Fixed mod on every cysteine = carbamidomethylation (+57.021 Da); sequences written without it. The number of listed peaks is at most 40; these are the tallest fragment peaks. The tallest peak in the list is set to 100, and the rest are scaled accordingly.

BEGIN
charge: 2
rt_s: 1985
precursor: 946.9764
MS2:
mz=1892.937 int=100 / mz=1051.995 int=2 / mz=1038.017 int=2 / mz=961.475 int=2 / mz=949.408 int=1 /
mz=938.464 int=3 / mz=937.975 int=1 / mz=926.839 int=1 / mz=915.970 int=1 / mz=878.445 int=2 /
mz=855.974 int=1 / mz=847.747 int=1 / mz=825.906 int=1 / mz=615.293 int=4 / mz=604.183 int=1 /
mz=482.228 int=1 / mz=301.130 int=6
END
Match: HYKGEAFVEVASLDEAK 90%
Mods: none
Formula: C85H129N21O28
Intensity explained: 90%
Bonds covered: 4 of 16
Protein match: N-acetyl-gamma-glutamyl-phosphate reductase (argC, B8H555)
Taxon: Caulobacter vibrioides
Neutral mass: 1891.938 Da
Residues whose order the peaks leave open: K3-E5, A6-V8, E9-K17
Fragment assignments:
- y9, 961.475
- y16 2+, 878.445
- b2, 301.130
- b5, 615.293
- p-H2O 2+, 937.975
- p-NH3 2+, 938.464
- p, 1892.937

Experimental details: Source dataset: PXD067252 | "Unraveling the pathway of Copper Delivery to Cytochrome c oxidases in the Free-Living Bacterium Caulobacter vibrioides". The sample was sourced from Caulobacter vibrioides NA1000. Sample details: strain: NA1000; material: whole cells. The proteins were cleaved with trypsin. The experiment used timsTOF Pro as its mass spectrometer.